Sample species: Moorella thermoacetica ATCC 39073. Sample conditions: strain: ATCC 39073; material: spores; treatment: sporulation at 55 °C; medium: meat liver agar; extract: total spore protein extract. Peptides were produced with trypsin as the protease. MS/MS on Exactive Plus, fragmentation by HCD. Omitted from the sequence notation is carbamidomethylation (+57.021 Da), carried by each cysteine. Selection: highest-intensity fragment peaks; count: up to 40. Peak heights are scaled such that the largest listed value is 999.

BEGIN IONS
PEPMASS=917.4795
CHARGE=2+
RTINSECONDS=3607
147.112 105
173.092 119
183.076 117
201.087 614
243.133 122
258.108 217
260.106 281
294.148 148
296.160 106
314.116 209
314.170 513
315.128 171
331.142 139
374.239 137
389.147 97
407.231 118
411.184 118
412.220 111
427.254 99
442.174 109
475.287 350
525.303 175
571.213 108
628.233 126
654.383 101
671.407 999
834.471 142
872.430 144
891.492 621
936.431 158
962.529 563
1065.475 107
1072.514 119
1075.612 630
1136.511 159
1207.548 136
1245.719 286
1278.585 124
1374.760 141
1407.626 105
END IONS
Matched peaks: y1 147.112, y3 374.239, y4 475.287, y6 671.407, y7 834.471, y8 891.492, y9 962.529, y10 1075.612, y12 1245.719, y13 1374.760, b2 201.087, y6-NH3 654.383, b2-H2O 183.076, b3-H2O 314.116, b4-H2O 442.174, b5-H2O 571.213, b6-H2O 628.233, a2 173.092, internal QE 258.108, internal MQ 260.106, internal QEG 315.128, internal AMQ 331.142, internal MQE 389.147, internal PVTN 412.220, internal PVTNI 525.303
Best hit: EAMQEGILAGYPVTNIK
How sure: 0.90
Lower-ranked matches: none
Molecular formula: C81H132N20O26S
Theoretical neutral mass: 1832.9342 Da
Precursor error: +5.6 ppm
Matched intensity: 75%
Bonds covered: 11 of 16
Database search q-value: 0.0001
Measured neutral mass: 1832.944 Da
Apparently also in the isolation window: EALIEAAAEGDDELLM(ox)K (2+, m/z 917.44): y2 294.148, b3 314.170, y3 407.231, b4 427.254, y8 936.431, y9 1065.475, y10 1136.511, y11 1207.548, y12 1278.585, y13 1407.626